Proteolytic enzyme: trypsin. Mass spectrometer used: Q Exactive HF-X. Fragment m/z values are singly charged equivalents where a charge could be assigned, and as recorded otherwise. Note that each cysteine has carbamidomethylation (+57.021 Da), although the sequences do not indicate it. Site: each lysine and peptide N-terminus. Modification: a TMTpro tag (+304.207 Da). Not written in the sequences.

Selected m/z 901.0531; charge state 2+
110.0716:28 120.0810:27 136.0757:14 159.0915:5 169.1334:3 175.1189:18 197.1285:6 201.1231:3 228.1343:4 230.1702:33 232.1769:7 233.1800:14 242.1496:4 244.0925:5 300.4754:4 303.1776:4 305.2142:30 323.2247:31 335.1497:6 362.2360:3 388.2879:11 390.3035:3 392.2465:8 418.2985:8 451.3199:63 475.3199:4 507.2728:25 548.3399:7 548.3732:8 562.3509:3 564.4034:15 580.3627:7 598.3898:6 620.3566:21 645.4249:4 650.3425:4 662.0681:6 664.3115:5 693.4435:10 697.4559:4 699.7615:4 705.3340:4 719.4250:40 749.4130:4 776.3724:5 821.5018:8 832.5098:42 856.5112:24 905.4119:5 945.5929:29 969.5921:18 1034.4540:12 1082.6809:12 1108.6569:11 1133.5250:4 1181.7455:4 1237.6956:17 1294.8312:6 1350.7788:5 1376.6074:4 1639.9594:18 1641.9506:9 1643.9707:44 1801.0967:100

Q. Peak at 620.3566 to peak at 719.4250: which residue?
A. They sit 99.0684 apart, and that matches valine (V) (residue mass 99.0684).

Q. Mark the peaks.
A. 451.3199 y1 +K | 564.4034 y2 +L | 693.4435 y3 +E | 856.5112 y4 +Y | 969.5921 y5 +L | 1082.6809 y6 +L | 1181.7455 y7 +V | 1294.8312 y8 +L | 392.2465 b1 +S | 507.2728 b2 +D | 620.3566 b3 +L | 719.4250 b4 +V | 832.5098 b5 +L | 945.5929 b6 +L | 1108.6569 b7 +Y | 1237.6956 b8 +E | 1350.7788 b9 +L | 1801.0967 precursor | 136.0757 immonium Y | 305.2142 tag ion

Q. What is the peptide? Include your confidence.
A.
1. SDLVLLYELK - 99%

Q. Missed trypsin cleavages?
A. No site was missed.